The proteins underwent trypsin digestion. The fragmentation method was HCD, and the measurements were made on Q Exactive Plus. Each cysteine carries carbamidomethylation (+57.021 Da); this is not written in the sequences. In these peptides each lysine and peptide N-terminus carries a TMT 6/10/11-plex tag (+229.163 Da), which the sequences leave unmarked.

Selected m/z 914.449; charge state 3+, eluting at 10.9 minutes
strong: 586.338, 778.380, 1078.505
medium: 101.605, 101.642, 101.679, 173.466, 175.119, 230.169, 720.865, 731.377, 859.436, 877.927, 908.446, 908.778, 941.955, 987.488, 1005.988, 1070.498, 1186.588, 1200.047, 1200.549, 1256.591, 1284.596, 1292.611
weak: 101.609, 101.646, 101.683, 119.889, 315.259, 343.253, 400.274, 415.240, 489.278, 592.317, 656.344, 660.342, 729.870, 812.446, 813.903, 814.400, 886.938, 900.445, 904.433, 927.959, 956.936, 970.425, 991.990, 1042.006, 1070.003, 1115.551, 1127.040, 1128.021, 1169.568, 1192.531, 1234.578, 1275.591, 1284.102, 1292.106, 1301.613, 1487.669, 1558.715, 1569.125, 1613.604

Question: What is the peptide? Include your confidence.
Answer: IGADSRPAGEAGEDAQQQAGNSQVR 0.99

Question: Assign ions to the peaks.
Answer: {"y1": 175.12, "whole tag": 230.17, "a1": 315.26, "b1": 343.25, "b2": 400.27, "b6²⁺": 415.24, "y4": 489.28, "b4": 586.34, "b10²⁺": 592.32, "b12²⁺": 656.34, "y6": 660.34, "b13²⁺": 720.87, "y7": 731.38, "b14²⁺": 778.38, "b6-NH3": 812.45, "b15²⁺": 813.90, "b15²⁺ 13C": 814.40, "y8": 859.44, "b16²⁺": 877.93, "p-H2O³⁺": 908.45, "p-NH3³⁺": 908.78, "b17²⁺": 941.96, "y19²⁺": 956.94, "y9": 987.49, "b18²⁺": 1005.99, "y21²⁺": 1078.51, "y10": 1115.55, "b21²⁺": 1127.04, "y11-NH3": 1169.57, "y11": 1186.59, "y24²⁺": 1200.05, "y24²⁺ 13C": 1200.55, "b23²⁺": 1234.58, "b24-NH3²⁺": 1275.59, "y12-NH3": 1284.60, "y12": 1301.61, "y14": 1487.67, "y15": 1558.72}